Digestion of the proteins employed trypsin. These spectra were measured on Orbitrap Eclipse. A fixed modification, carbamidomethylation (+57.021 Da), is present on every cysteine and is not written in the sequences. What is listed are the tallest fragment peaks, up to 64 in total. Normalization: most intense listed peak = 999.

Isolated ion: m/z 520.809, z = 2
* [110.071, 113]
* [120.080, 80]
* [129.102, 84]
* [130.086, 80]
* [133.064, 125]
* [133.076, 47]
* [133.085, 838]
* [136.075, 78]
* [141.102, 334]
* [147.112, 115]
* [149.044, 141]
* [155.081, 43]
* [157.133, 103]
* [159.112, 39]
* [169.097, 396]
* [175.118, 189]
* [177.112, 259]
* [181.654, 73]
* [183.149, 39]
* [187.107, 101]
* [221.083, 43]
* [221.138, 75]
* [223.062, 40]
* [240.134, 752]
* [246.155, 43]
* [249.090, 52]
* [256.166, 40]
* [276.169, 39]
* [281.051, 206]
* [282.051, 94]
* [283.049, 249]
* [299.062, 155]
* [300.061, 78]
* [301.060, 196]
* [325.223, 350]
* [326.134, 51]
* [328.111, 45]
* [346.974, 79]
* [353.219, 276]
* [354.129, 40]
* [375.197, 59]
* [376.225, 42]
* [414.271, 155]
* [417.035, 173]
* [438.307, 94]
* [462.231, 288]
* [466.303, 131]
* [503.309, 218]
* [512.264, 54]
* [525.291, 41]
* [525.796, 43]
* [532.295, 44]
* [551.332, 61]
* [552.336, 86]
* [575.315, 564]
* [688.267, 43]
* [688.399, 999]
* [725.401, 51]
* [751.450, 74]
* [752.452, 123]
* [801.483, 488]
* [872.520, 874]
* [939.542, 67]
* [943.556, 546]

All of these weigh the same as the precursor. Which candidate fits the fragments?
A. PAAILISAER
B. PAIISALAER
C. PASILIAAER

A - PAAILISAER. For the b and y ions, the match counts are 12 for A, 5 for B and 5 for C.

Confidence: very strong, 99%
Assigned peaks:
175.118 → y1
375.197 → y3
462.231 → y4
575.315 → y5
688.399 → y6
801.483 → y7
872.520 → y8
943.556 → y9
169.097 → b2
240.134 → b3
353.219 → b4
466.303 → b5
141.102 → a2
325.223 → a4
438.307 → a5
256.166 → AAI internal